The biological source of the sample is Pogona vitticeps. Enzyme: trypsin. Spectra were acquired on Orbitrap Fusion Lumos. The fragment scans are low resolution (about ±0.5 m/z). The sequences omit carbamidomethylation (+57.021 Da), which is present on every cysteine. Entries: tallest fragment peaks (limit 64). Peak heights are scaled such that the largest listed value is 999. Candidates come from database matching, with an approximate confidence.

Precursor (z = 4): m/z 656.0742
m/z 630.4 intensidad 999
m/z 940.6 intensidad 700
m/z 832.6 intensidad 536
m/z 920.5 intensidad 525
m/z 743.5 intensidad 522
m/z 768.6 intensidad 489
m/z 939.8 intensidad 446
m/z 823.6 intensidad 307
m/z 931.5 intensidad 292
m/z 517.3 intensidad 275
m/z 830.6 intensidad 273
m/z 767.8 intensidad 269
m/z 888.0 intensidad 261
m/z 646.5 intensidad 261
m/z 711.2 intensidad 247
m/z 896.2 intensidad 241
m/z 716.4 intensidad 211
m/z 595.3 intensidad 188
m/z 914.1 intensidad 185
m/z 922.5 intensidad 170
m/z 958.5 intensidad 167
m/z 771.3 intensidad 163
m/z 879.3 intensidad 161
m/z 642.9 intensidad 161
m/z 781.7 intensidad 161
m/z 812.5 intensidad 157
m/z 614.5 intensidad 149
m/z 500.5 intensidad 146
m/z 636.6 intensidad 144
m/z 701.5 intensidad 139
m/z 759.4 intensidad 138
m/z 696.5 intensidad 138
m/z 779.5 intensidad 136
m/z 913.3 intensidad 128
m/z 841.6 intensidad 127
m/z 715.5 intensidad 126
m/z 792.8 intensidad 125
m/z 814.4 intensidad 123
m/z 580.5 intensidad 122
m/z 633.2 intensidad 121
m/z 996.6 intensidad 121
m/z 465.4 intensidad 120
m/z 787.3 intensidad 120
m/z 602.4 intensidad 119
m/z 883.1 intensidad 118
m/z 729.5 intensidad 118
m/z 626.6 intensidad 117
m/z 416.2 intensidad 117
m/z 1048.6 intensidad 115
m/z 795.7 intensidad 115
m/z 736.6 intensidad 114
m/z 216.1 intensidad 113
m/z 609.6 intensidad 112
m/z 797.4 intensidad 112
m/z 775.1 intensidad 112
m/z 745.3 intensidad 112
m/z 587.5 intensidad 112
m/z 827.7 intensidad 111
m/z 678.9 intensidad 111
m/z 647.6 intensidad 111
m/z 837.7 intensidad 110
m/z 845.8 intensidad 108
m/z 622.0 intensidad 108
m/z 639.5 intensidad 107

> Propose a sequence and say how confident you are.
KPYQLISQENENEKPLDSETKM
Match probability: 99%

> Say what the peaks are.
630.4 = b5 | 832.6 = y14^2 | 920.5 = y8 | 743.5 = b6 | 939.8 = y16^2 | 823.6 = y7 or y14-18^2 | 517.3 = b4 | 646.5 = y11^2 | 711.2 = y12^2 | 595.3 = y5 | 958.5 = b8 | 812.5 = b7-18 | 715.5 = a6 | 996.6 = y17^2 | 787.3 = b13^2 | 602.4 = a5 | 1048.6 = y9